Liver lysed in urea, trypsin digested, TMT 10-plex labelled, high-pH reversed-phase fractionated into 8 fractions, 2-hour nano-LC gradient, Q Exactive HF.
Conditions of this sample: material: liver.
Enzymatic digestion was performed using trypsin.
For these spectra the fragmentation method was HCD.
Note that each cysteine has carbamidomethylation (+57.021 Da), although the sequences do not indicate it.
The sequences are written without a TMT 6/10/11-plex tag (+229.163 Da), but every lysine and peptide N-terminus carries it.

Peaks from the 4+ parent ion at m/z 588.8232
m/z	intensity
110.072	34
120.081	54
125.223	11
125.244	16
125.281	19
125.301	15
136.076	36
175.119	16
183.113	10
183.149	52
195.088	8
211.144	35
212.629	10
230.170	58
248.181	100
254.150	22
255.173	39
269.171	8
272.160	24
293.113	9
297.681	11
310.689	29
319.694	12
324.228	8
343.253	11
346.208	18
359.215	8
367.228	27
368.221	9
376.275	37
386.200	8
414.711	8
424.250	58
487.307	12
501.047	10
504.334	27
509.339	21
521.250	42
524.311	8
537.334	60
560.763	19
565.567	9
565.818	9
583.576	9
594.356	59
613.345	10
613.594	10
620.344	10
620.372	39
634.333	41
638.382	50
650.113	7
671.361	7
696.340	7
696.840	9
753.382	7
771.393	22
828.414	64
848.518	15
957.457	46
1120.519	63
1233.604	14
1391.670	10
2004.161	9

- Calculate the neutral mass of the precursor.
  The neutral mass is 2351.264 Da, from (m/z − 1.00728) × 4.

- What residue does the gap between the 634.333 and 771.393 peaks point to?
  The spacing comes out at 137.060. That corresponds to histidine (H), residue mass 137.059.

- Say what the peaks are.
  m/z 175.119: y1 +R
m/z 521.250: y4 +SCV
m/z 634.333: y5 +L
m/z 771.393: y6 +H
m/z 386.200: y6++
m/z 828.414: y7 +G
m/z 414.711: y7++
m/z 957.457: y8 +E
m/z 1120.519: y9 +Y
m/z 560.763: y9++
m/z 1233.604: y10 +I
m/z 1391.670: y12 +SA
m/z 696.340: y12++
m/z 367.228: b1 +H
m/z 424.250: b2 +G
m/z 212.629: b2++
m/z 537.334: b3 +L
m/z 269.171: b3++
m/z 638.382: b4 +T
m/z 319.694: b4++
m/z 368.221: b5++ +P
m/z 848.518: b6 +L
m/z 753.382: y6-H2O
m/z 620.372: b4-H2O
m/z 310.689: b4-H2O++
m/z 359.215: b5-H2O++
m/z 509.339: a3
m/z 183.149: int(PL-CO)
m/z 195.088: int(GH)
m/z 211.144: int(PL)
m/z 254.150: int(GLT-H2O)
m/z 272.160: int(GLT)
m/z 293.113: int(YE)
m/z 324.228: int(PLL)
m/z 110.072: immonium H
m/z 136.076: immonium Y
m/z 230.170: intact tag
m/z 696.840: y12++ M+1

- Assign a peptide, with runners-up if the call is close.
  1) HGLTPLLSAIYEGHLSCVR (99%)

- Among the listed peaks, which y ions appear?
  y1, y4, y5, y6, y7, y8, y9, y10 and y12.

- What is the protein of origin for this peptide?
  Myotrophin (MTPN, A0A8C5FT72), residues 66 to 84.